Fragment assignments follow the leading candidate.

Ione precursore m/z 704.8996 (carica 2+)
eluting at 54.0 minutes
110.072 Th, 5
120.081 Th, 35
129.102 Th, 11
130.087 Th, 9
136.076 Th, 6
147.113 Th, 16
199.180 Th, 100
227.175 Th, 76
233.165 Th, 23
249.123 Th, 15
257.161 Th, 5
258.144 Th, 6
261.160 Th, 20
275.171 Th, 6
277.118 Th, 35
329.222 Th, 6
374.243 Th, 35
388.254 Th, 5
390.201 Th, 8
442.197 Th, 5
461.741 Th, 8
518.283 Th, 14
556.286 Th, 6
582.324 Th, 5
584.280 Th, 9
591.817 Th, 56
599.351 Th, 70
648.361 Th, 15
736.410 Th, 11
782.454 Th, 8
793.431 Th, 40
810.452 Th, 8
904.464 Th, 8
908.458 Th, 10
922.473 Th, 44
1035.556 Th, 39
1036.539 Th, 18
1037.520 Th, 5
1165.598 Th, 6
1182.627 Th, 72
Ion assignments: {"199.180": "a2", "227.175": "b2", "1182.627": "y10", "599.351": "y5", "591.817": "y10++", "922.473": "y8", "793.431": "y7", "1035.556": "y9", "120.081": "imm. F", "374.243": "b3", "233.165": "int(IF-CO)", "261.160": "int(IF)", "147.113": "y1", "648.361": "y11++", "518.283": "y9++", "129.102": "y1-H2O", "736.410": "y6", "130.087": "y1-NH3", "461.741": "y8++", "904.464": "y8-H2O", "810.452": "b7", "782.454": "a7", "390.201": "int(FLE)", "275.171": "y2", "1165.598": "y10-NH3", "258.144": "y2-NH3", "110.072": "imm. H", "582.324": "y5-NH3", "257.161": "y2-H2O", "388.254": "y3"}
Peptide call: IIFLEGHPNLQK, 0.99
Mods: none
Chemical formula: C66H105N17O17
Theoretical neutral mass: 1407.7874 Da
Precursor mass error: -2.0 ppm
Cleavages seen: 10 of 11
Protein: Bacterioferritin (Pden_0616, A1AZN4)
Position in protein: 62-73
Organism: Paracoccus denitrificans
Order taken from the database: P8-N9

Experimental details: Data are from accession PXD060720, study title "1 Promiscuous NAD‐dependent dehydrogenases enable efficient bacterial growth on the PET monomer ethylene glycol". The biological material was derived from Paracoccus denitrificans SD1. The peptides result from digestion with trypsin. Precursors were fragmented using HCD; instrument: Orbitrap Exploris 480.